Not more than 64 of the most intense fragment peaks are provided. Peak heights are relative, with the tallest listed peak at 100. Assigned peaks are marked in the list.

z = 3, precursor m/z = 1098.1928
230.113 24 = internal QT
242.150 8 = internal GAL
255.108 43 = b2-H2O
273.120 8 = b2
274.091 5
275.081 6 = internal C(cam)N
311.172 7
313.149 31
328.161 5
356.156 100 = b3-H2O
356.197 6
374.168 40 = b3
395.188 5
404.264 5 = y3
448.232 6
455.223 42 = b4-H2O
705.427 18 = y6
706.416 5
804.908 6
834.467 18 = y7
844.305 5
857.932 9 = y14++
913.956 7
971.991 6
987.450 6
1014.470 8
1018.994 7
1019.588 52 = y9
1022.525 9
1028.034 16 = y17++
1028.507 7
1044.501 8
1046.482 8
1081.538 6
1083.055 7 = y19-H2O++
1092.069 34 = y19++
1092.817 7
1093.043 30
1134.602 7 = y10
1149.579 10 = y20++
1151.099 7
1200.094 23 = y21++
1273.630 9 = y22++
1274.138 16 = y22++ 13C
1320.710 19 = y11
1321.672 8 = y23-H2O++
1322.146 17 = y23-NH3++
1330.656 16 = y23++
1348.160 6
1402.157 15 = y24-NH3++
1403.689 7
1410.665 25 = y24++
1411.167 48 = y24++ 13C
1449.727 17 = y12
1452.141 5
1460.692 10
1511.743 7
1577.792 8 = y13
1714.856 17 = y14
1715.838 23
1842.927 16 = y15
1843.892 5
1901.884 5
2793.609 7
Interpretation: (carb)-TQTVC(cam)NFTDGALVQHQEWDGKESTITRK
How sure: 0.99
Modified residues: carbamylation on the N-terminus and carbamidomethylation on C5
Theoretical neutral mass: 3291.5579 Da
Precursor mass error: -0.4 ppm
Cleavages seen: 19 of 27

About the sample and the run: The sample was obtained from Homo sapiens. The sample: material: lung tissue; clinical group: lung squamous cell carcinoma tumor; method: label-free LC-MS/MS, Q Exactive, basic reversed-phase fractionation; fraction: bRPLC fraction 07. The digesting enzyme was trypsin. The data were collected using HCD fragmentation.